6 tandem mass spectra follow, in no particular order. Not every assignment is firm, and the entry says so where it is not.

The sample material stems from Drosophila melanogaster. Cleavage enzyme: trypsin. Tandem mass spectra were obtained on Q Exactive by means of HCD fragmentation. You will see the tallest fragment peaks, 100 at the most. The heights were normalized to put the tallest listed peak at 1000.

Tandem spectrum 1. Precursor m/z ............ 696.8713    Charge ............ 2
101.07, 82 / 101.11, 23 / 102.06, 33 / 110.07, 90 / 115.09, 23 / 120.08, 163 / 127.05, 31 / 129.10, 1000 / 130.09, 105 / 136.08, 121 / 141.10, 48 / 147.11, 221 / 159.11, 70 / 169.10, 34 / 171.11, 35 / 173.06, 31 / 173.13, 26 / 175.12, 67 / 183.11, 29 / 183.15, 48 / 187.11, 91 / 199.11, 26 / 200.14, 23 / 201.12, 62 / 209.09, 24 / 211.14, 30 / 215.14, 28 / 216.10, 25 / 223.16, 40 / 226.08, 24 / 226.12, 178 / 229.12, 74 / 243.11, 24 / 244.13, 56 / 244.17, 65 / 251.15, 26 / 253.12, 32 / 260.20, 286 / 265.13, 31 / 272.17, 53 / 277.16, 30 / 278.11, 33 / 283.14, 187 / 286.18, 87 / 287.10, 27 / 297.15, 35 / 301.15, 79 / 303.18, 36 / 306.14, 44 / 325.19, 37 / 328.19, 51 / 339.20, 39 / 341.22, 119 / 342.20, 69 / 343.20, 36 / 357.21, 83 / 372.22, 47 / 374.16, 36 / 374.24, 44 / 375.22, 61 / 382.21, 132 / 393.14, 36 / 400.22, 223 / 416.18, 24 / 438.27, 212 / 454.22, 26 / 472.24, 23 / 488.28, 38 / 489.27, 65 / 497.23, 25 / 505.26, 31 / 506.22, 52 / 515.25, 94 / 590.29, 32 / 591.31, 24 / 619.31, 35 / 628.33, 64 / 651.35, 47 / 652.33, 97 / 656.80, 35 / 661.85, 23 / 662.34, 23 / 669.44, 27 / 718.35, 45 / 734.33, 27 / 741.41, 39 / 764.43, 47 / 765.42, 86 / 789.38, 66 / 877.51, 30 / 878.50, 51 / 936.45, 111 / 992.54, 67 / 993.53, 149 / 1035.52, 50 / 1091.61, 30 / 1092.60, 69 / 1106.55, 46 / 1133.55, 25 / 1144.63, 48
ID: GDKVDILYN[Deamidated]NIK
Certainty: 65%
Close rivals: GDKVDILYNN[Deamidated]IK 30%
Positional isomers that this scan does not fully resolve.
Ions assigned under the best match: y1-H2O 129.10 | y2 260.20 | b4 400.22 | y1 147.11 | b3-H2O 283.14 | y8 993.53 | b4-H2O 382.21 | imm. Y 136.08 | y1-NH3 130.09 | y5 652.33 | b5 515.25 | y6 765.42 | y3-NH3 357.21 | b3 301.15 | y9 1092.60 | internal-DIL 342.20 | y4 489.27 | b6 628.33 | internal-VDI 328.19 | y7 878.50 | a4 372.22 | y3 374.24 | b7 741.41 | internal-YN[Deamidated]N 393.14 | internal-DKV 343.20 | b2 173.06 | b5-H2O 497.23 | b10 1133.55 | y4-NH3 472.24 | imm. K 101.11

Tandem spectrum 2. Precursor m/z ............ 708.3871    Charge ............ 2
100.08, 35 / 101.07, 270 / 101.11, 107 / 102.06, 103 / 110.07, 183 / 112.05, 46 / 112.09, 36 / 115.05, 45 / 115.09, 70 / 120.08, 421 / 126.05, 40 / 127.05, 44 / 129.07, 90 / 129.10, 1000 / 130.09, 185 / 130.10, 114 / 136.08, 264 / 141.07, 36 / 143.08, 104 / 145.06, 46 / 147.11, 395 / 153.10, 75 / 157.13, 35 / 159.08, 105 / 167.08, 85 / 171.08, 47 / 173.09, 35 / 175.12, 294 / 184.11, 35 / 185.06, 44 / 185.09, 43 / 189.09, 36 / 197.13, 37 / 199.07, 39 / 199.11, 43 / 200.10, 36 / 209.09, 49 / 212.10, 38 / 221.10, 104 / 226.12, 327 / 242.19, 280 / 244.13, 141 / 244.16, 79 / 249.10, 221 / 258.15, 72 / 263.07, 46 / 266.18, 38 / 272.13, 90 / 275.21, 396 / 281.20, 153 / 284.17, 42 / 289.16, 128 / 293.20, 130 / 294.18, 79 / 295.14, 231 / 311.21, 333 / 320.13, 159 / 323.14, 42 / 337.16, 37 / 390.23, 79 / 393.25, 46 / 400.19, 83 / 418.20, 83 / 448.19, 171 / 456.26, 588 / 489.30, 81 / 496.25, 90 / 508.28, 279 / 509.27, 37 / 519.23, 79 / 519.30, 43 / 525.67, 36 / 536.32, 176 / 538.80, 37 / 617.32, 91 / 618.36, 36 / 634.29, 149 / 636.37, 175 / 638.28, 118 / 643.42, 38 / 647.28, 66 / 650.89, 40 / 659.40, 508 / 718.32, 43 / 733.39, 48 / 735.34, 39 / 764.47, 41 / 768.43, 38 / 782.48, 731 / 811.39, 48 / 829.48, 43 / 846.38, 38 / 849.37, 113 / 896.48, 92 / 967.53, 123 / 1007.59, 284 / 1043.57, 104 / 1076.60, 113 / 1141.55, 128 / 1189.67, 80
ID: KLS[Phospho]PQPPVVDKK
Certainty: 99%
Ions assigned: y1-H2O 129.10 | y7 782.48 | parent-H3PO4^2 659.40 | y2 275.21 | y1 147.11 | b3-H3PO4 311.21 | y9 1007.59 | b2 242.19 | internal-PPVVD 508.28 | imm. Q 101.07 | y1-NH3 130.09 | b5-H3PO4 536.32 | internal-PPVVDK 636.37 | b5 634.29 | b10 1141.55 | y10-H3PO4 1076.60 | a1 101.11 | b10-H3PO4 1043.57 | y4 489.30 | y3 390.23 | internal-PPV 294.18 | internal-PPVV 393.25 | b8-H3PO4 829.48 | y7-H2O 764.47 | y10-H3PO4^2 538.80 | internal-PQPPVV 618.36

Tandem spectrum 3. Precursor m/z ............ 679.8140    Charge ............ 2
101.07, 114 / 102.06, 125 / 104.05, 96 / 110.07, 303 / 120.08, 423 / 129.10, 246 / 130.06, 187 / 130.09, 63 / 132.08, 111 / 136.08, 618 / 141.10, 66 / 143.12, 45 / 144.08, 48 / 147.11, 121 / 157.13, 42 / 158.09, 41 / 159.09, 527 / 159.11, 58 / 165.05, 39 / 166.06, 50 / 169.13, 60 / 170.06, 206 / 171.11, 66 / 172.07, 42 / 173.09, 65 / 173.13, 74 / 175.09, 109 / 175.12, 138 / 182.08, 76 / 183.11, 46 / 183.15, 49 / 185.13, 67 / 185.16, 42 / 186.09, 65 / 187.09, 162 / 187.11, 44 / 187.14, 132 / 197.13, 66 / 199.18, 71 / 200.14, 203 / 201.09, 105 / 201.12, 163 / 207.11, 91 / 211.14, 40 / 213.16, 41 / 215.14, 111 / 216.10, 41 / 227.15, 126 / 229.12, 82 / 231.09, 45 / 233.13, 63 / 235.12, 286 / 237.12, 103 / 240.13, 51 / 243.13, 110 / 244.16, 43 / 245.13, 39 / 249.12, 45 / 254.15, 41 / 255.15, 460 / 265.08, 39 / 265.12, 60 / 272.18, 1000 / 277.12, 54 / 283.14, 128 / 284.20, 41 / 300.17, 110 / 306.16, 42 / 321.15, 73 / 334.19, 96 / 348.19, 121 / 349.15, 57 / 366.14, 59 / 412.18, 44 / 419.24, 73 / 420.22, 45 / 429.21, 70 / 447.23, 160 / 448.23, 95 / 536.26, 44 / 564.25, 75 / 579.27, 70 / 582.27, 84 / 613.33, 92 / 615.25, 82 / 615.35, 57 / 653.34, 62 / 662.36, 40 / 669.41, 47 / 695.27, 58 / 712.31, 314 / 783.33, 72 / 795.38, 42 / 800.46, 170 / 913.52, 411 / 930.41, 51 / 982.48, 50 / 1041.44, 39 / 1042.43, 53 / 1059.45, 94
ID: WIEFAPHVNMD
Certainty: 80%
Close rivals: another sequence or form 20%
Ions assigned: a2 272.18 | imm. W 159.09 | imm. F 120.08 | y6 712.31 | imm. H 110.07 | imm. E 102.06 | b2 300.17 | imm. M 104.05 | internal-PHV 334.19 | internal-PHVN 448.23 | y9 1059.45 | y5 615.25 | internal-PHVNM 579.27 | b3 429.21 | y9-NH3 1042.43 | y8 930.41 | internal-APH 306.16 | y2 265.08 | y9-H2O 1041.44

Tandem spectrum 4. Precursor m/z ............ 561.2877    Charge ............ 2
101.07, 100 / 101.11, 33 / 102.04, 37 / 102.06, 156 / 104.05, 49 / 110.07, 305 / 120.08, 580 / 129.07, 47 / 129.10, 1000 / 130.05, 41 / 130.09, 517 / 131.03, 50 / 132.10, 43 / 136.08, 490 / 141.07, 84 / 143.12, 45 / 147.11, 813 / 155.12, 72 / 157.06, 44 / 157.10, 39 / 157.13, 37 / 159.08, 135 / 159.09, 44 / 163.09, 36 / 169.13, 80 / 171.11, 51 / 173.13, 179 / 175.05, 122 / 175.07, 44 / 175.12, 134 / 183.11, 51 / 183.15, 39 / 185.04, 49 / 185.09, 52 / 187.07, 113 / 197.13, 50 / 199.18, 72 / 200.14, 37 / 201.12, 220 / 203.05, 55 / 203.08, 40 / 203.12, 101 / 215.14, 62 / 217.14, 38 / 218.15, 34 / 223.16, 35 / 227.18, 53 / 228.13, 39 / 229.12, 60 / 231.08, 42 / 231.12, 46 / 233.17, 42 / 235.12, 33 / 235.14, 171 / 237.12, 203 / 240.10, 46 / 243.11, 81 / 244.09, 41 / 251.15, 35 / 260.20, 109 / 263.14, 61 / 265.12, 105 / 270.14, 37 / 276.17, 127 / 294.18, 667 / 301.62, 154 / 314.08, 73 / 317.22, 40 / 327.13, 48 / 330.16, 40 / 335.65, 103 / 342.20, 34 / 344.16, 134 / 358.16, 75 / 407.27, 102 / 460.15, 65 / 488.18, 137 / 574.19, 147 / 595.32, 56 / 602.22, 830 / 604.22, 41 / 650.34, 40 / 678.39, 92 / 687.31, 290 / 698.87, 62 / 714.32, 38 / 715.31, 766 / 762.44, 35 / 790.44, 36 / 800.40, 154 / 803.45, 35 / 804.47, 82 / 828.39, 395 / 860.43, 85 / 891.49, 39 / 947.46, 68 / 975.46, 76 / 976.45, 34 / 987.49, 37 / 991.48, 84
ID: M[Oxidation]T[Dehydrated]EQNIIFK
Certainty: 90%
Ions assigned: y1-H2O 129.10 | b5 602.22 | y1 147.11 | b6 715.31 | y2 294.18 | imm. F 120.08 | y1-NH3 130.09 | b7 828.39 | a6 687.31 | imm. E 102.06 | a7 800.40 | b4 488.18 | y2-H2O 276.17 | y3 407.27 | imm. Q 101.07 | b8 975.46 | a8 947.46 | imm. M 104.05 | b2 231.08 | a2 203.08 | y7 891.49 | imm. K 101.11

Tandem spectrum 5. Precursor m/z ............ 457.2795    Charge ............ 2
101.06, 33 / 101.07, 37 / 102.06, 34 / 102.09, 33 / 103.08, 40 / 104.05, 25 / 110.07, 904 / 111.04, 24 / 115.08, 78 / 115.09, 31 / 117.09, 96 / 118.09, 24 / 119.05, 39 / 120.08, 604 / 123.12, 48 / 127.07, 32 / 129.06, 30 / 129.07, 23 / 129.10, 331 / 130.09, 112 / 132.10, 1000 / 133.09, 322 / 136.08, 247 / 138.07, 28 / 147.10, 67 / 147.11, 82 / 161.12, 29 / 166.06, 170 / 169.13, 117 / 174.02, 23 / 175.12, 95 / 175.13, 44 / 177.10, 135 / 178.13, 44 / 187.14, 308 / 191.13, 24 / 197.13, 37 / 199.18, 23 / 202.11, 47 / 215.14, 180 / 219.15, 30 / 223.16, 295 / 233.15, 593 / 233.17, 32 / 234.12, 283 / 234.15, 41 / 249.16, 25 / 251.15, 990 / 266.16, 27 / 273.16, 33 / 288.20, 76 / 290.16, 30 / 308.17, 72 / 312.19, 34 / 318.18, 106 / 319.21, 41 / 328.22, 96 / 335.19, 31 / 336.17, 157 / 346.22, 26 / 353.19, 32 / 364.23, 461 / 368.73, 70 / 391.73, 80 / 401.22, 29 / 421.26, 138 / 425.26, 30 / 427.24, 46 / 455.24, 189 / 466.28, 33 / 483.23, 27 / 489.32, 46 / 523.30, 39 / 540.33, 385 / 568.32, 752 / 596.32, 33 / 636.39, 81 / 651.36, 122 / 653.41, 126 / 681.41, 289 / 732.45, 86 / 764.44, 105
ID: LHLGFLTI
Certainty: 99%
Ions assigned: y1 132.10 | b2 251.15 | imm. H 110.07 | b5 568.32 | imm. F 120.08 | y2 233.15 | b3 364.23 | a5 540.33 | a2 223.16 | b6 681.41 | internal-HLGF 455.24 | y2-H2O 215.14 | b4 421.26 | internal-LGF 318.18 | b7-H2O 764.44 | y3-H2O 328.22 | b7^2 391.73 | internal-HLG 308.17

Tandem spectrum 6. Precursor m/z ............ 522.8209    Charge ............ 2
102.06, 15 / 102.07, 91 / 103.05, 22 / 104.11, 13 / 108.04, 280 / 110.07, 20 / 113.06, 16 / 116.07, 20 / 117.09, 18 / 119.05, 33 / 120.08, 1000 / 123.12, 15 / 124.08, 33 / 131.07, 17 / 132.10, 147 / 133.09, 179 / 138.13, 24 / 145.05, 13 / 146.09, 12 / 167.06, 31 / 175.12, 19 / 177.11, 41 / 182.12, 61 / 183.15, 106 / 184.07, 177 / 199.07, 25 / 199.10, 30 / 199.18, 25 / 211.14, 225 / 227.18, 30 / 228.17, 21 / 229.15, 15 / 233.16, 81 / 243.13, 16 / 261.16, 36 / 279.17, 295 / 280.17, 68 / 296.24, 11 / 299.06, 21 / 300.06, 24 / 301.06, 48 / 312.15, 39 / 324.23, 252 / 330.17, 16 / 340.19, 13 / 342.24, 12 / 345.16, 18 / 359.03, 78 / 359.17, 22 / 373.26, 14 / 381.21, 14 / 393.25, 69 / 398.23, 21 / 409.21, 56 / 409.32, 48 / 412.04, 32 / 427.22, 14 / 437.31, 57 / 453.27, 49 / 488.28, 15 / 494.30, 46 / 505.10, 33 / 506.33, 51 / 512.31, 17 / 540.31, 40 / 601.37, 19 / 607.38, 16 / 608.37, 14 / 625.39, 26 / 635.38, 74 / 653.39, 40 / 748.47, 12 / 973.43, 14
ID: ESLPLLIFL
Certainty: 99%
Ions assigned: imm. F 120.08 | y2 279.17 | internal-LPL 324.23 | y1 132.10 | b6-H2O 635.38 | internal-LPLL 437.31 | b4-H2O 409.21 | b5 540.31 | b6 653.39 | b3-H2O 312.15 | y2-H2O 261.16 | a6 625.39 | b2-H2O 199.07 | a5 512.31 | b3 330.17 | a1 102.06 | b4 427.22 | b7-H2O 748.47